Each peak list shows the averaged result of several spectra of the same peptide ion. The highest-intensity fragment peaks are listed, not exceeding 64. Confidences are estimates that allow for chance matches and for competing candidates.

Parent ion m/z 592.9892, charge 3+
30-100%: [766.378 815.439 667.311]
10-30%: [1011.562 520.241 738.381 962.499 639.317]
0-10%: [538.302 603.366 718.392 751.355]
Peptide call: RFESFVPVPDTLLEK (90%)
Modified residues: none | Molecular formula: C83H129N19O24 | Calculated mass: 1775.9458 Da | Matched intensity: 97% | Stretches of unproven order: R1-S4, P7-V8, T11-K15
Matched peaks:
b4	520.24
y5	603.37
a5	639.32
b5	667.31
y6	718.39
a6	738.38
b6	766.38
y7	815.44
b8	962.50
y9	1011.56

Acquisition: Taxon: Zea mays. Tandem mass spectra were obtained by CID.